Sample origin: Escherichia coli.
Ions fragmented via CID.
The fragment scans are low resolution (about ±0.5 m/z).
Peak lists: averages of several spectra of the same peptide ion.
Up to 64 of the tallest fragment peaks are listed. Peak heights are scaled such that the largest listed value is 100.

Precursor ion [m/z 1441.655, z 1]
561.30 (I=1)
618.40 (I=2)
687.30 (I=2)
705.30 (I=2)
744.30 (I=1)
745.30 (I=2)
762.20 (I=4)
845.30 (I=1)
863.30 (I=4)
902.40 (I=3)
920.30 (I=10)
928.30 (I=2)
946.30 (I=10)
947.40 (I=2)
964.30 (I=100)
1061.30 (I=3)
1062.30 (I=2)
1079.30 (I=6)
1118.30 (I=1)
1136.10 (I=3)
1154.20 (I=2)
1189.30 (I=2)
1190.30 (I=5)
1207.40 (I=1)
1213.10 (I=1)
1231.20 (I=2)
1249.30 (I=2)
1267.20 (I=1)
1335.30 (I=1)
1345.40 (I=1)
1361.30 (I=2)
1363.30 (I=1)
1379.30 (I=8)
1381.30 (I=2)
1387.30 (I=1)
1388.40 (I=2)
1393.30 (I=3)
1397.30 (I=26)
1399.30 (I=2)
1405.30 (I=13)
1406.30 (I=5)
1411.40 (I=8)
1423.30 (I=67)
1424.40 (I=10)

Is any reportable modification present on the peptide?
Nope.

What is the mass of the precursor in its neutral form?
1440.648 Da, the result of (m/z minus 1.00728) times 1.

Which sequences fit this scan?
SFQDTTGSGTGDLR 0.99

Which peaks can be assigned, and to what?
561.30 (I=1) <n/a>
618.40 (I=2) <n/a>
687.30 (I=2) <n/a>
705.30 (I=2) <y7>
744.30 (I=1) <n/a>
745.30 (I=2) <n/a>
762.20 (I=4) <y8>
845.30 (I=1) <n/a>
863.30 (I=4) <n/a>
902.40 (I=3) <n/a>
920.30 (I=10) <n/a>
928.30 (I=2) <n/a>
946.30 (I=10) <y10-18>
947.40 (I=2) <y10-18 13C>
964.30 (I=100) <y10 or b10-18>
1061.30 (I=3) <n/a>
1062.30 (I=2) <n/a>
1079.30 (I=6) <y11>
1118.30 (I=1) <n/a>
1136.10 (I=3) <n/a>
1154.20 (I=2) <n/a>
1189.30 (I=2) <n/a>
1190.30 (I=5) <n/a>
1207.40 (I=1) <n/a>
1213.10 (I=1) <n/a>
1231.20 (I=2) <n/a>
1249.30 (I=2) <n/a>
1267.20 (I=1) <n/a>
1335.30 (I=1) <n/a>
1345.40 (I=1) <n/a>
1361.30 (I=2) <n/a>
1363.30 (I=1) <n/a>
1379.30 (I=8) <n/a>
1381.30 (I=2) <n/a>
1387.30 (I=1) <n/a>
1388.40 (I=2) <n/a>
1393.30 (I=3) <n/a>
1397.30 (I=26) <n/a>
1399.30 (I=2) <n/a>
1405.30 (I=13) <n/a>
1406.30 (I=5) <n/a>
1411.40 (I=8) <n/a>
1423.30 (I=67) <parent-18>
1424.40 (I=10) <n/a>